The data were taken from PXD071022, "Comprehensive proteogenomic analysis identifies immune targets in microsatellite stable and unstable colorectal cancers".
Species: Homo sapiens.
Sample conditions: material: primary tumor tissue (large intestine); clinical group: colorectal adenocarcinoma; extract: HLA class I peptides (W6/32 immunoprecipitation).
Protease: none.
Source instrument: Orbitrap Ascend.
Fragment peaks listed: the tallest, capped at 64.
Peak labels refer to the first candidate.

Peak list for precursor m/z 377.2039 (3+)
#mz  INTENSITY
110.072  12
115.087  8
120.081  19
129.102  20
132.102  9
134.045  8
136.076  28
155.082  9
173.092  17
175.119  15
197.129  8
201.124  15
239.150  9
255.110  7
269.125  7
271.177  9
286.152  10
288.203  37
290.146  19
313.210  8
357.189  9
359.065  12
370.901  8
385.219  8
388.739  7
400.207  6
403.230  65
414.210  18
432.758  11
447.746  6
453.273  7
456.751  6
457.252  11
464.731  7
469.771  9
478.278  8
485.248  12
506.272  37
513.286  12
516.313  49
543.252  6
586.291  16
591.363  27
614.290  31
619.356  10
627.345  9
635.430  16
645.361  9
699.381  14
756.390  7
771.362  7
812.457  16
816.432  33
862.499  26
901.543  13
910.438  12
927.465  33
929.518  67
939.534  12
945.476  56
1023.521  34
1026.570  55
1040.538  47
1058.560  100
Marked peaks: {"132.102": "y1 +L", "288.203": "y2 +R", "403.230": "y3 +D", "516.313": "y4 +L", "645.361": "y5 +E", "929.518": "y7 +RQ", "1058.560": "y8 +E", "357.189": "b3 +AER", "485.248": "b4 +Q", "614.290": "b5 +E", "271.177": "y2-NH3", "385.219": "y3-H2O", "627.345": "y5-H2O", "756.390": "y6-NH3", "456.751": "y7-NH3++", "173.092": "a2", "457.252": "a4", "586.291": "a5", "414.210": "int. ERQ", "543.252": "int. ERQE"}
Proposed peptide: AERQELDRL
Confidence: firm
Modifications: none; Calculated mass: 1128.5887 Da; Mass error: +1.0 ppm; Matched intensity: 40%; Protein: Tensin-2 (TNS2, Q63HR2); Residues the ladder does not order: none